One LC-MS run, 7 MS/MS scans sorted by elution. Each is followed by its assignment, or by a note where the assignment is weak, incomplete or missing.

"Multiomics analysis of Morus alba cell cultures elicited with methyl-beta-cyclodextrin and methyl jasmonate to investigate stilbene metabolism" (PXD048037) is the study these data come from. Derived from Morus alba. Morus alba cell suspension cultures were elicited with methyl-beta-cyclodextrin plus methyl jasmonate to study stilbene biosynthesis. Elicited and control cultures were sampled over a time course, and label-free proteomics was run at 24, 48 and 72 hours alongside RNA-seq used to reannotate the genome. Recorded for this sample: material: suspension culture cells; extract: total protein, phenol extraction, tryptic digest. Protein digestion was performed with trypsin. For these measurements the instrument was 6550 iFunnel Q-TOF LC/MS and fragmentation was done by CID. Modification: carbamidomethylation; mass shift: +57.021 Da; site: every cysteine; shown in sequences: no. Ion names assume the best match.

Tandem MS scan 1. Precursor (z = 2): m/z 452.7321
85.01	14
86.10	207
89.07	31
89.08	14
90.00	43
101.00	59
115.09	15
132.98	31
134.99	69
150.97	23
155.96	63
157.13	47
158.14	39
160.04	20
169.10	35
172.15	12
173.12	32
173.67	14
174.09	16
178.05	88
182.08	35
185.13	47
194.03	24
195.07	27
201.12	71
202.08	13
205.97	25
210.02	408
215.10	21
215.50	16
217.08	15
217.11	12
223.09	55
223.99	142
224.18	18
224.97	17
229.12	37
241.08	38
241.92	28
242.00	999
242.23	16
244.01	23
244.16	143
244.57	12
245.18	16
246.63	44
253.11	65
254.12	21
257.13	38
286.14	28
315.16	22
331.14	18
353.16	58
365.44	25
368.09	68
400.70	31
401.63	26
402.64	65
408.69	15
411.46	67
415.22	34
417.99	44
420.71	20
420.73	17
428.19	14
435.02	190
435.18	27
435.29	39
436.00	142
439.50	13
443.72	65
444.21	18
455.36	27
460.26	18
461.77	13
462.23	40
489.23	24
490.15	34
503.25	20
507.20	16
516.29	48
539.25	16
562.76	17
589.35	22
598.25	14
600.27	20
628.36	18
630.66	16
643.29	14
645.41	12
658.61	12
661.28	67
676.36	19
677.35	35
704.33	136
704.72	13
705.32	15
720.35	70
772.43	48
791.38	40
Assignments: -
Interpretation: unidentified

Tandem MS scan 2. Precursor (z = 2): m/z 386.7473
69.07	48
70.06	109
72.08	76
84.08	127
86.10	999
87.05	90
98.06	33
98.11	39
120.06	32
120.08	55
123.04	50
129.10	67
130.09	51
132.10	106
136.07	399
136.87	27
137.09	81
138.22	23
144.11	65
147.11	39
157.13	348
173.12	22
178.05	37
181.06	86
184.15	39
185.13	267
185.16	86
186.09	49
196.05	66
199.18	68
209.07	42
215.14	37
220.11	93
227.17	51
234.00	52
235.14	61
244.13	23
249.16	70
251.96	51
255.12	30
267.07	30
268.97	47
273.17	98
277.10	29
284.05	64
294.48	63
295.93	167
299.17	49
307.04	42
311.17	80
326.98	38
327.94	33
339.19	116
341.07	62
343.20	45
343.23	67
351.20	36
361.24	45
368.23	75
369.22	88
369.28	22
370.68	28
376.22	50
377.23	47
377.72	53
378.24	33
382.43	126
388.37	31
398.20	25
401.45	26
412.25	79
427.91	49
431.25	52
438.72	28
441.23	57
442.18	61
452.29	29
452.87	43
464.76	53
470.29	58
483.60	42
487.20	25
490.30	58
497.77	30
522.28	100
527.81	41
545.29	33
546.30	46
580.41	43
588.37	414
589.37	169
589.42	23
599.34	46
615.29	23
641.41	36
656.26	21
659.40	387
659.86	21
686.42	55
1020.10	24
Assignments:
y1 +K	147.11
y3 +TL	361.24
y5 +NL	588.37
y6 +A	659.40
b2 +IA	185.13
b3 +N	299.17
b4 +L	412.25
y1-H2O	129.10
y1-NH3	130.09
y3-H2O	343.23
y6-H2O	641.41
a2	157.13
p-NH3^2	378.24
Imm-K-NH3	84.08
Imm-L/I	86.10
Imm-N	87.05
Interpretation: IANLTLK
Match confidence: 0.45
Other possibilities: none close

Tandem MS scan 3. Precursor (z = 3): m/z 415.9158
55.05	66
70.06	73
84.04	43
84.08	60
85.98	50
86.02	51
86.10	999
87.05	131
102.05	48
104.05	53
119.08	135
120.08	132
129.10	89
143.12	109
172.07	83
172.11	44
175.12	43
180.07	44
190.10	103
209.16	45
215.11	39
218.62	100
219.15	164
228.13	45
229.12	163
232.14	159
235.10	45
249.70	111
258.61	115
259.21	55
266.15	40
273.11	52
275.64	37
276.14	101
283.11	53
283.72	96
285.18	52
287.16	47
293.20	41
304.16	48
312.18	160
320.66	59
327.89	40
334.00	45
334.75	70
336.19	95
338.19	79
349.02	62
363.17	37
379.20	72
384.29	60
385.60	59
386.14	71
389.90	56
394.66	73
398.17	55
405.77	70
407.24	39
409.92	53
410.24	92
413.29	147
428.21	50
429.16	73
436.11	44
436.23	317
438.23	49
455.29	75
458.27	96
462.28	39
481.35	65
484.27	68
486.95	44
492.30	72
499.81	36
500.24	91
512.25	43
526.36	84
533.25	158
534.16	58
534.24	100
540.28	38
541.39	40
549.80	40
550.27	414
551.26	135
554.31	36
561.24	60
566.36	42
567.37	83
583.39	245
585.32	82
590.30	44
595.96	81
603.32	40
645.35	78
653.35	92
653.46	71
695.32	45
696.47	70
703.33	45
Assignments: -
Interpretation: no peptide assigned

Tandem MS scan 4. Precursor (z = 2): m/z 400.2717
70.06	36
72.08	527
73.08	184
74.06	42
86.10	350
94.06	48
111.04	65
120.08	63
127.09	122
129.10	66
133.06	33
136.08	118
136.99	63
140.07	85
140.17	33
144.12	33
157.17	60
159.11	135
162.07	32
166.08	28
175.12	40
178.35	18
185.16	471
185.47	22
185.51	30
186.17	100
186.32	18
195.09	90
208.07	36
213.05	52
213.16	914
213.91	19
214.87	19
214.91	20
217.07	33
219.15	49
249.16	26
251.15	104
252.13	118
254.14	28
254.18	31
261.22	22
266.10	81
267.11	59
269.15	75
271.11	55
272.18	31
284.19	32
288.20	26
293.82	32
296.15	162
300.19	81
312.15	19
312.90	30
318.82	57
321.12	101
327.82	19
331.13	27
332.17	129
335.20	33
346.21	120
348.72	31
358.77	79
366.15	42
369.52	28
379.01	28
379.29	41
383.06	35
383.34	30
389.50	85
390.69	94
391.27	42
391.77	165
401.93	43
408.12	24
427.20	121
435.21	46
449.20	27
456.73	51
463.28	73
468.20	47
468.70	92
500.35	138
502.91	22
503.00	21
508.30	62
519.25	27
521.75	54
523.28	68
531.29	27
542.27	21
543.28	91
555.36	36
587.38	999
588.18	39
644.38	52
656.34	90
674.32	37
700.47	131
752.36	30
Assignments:
y1 +R	175.12
y2 +L	288.20
y4 +VL	500.35
y5 +S	587.38
y6 +L	700.47
b2 +VL	213.16
b3 +S	300.19
a2	185.16
p-H2O^2	391.27
p-NH3^2	391.77
Imm-V	72.08
Imm-L/I	86.10
Interpretation: VLSVLLR
Match confidence: 0.40
Other possibilities: none close

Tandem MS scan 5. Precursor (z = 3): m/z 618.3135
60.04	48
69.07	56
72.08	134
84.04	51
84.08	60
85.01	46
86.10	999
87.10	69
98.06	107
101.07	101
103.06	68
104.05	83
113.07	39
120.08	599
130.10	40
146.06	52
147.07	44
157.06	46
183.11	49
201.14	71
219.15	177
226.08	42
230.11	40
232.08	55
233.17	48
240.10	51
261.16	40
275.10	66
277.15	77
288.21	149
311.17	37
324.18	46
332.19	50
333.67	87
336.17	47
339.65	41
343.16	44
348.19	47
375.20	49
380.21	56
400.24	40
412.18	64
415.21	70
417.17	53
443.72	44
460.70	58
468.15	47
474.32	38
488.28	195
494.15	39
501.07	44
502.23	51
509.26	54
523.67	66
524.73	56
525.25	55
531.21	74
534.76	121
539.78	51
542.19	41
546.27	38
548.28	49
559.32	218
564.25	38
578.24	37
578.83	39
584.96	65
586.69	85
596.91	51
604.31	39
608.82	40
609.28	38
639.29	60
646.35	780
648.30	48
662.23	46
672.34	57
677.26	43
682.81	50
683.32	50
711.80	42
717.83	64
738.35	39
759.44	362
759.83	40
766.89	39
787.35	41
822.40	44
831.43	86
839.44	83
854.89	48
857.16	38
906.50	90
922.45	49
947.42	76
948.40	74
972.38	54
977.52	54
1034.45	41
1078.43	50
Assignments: -
Interpretation: not identified

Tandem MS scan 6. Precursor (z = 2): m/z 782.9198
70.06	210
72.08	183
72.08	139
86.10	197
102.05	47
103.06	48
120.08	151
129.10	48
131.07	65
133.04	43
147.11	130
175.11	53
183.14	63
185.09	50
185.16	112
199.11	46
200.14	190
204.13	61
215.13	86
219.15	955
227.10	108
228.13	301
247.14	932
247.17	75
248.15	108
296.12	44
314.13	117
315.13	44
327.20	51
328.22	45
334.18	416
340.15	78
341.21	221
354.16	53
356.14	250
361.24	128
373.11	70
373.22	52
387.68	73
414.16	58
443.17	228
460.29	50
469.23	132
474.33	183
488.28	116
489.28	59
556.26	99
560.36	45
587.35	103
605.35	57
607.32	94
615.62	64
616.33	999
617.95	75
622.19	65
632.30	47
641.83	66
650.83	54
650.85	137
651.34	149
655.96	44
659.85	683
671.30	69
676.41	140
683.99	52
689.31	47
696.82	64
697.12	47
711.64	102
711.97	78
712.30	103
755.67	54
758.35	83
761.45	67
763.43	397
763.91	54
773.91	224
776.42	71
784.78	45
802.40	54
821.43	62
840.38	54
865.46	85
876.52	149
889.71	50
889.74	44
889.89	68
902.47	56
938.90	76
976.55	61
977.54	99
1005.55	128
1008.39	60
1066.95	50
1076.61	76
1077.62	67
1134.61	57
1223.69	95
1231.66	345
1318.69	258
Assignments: -
Interpretation: not identified

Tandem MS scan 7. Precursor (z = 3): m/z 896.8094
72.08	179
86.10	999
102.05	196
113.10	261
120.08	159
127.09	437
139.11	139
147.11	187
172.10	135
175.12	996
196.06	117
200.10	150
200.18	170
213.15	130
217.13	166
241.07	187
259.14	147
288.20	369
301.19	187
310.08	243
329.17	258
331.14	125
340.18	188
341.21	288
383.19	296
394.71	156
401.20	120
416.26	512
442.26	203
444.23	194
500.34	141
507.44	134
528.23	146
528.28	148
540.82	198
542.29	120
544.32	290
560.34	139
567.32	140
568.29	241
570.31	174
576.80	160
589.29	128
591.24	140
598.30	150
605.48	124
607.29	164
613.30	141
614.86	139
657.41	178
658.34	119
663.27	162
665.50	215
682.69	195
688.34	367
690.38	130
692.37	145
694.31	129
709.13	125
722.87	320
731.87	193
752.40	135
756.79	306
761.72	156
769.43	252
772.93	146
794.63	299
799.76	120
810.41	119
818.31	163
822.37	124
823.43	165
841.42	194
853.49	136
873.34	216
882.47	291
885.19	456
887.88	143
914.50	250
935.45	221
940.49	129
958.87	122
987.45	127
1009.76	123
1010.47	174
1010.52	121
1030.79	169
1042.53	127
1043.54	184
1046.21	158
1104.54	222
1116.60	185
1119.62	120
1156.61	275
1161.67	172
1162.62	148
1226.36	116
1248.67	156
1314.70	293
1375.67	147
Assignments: -
Interpretation: not identified